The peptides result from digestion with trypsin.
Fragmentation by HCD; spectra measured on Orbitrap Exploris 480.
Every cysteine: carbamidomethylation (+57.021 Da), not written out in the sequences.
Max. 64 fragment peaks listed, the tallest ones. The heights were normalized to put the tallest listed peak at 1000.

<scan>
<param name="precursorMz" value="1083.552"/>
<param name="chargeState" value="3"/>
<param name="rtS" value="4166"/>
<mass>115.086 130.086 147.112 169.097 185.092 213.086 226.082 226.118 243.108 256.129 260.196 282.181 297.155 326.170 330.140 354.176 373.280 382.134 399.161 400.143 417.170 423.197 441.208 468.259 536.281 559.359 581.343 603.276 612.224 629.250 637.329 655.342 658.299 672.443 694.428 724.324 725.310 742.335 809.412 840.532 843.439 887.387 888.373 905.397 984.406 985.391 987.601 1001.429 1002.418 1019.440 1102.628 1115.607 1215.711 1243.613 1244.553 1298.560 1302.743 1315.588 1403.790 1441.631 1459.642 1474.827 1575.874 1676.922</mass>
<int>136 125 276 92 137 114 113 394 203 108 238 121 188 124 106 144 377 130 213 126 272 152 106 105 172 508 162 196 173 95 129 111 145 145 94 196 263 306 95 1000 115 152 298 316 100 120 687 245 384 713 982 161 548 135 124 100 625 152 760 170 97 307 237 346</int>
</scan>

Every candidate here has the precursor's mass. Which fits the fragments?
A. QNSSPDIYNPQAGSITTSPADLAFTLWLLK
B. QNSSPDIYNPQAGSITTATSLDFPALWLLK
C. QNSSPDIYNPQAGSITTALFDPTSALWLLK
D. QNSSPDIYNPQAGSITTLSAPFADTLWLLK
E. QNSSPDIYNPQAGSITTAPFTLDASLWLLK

B
Totals of matched b and y ions: 19 for A, 25 for B, 20 for C, 19 for D and 20 for E.

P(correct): 0.99
Fragment matches:
mz,ion
130.09,y1-NH3
147.11,y1
169.10,int. PA
185.09,int. SP
213.09,int. PD
226.08,b2-NH3
226.12,int. PQ
243.11,b2
260.20,y2
282.18,int. PAL
297.16,int. PQA
326.17,int. PDI
330.14,b3
354.18,int. PQAG
373.28,y3
399.16,b4-H2O
400.14,b4-NH3
417.17,b4
441.21,int. PQAGS
468.26,int. PALW
559.36,y4
581.34,int. PALWL
603.28,int. PDIYN
612.22,b6-NH3
629.25,b6
672.44,y5
694.43,int. PALWLL
724.32,b7-H2O
725.31,b7-NH3
742.34,b7
840.53,y7
887.39,b8-H2O
888.37,b8-NH3
905.40,b8
987.60,y8
1001.43,b9-H2O
1002.42,b9-NH3
1019.44,b9
1102.63,y9
1115.61,y21 2+
1215.71,y10
1244.55,b11
1298.56,b12-NH3
1302.74,y11
1315.59,b12
1403.79,y12
1441.63,b14-H2O
1459.64,b14
1474.83,y13
1575.87,y14
1676.92,y15